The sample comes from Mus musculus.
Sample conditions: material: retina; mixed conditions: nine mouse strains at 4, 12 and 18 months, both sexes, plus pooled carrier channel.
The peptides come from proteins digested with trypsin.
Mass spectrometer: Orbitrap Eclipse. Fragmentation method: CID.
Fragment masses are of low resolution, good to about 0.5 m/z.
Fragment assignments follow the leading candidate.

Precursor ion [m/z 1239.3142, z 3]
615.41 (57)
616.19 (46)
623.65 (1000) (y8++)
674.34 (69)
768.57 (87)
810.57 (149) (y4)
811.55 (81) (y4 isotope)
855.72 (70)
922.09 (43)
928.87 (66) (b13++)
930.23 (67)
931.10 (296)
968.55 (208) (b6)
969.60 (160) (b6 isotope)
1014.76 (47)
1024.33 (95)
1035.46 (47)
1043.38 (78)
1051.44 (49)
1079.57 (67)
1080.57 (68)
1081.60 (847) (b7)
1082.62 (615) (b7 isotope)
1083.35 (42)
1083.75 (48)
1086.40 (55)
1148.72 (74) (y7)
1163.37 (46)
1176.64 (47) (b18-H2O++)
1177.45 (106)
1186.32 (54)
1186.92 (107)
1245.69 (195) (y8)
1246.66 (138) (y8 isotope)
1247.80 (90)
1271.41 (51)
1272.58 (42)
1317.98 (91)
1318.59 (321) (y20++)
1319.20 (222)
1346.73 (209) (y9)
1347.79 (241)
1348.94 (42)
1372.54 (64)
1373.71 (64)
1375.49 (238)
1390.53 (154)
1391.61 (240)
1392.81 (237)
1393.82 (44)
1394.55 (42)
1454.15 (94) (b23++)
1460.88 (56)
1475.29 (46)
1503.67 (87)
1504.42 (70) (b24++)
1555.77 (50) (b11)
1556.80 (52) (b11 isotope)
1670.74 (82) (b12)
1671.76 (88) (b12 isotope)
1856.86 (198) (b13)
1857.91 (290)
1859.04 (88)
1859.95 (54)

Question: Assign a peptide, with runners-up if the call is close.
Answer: [+304.2071]-SNYVSLLPDVYDWPESSLTPPQITEEK[+304.2071]
ID confidence: near certain, 99%
Not ruled out: nothing close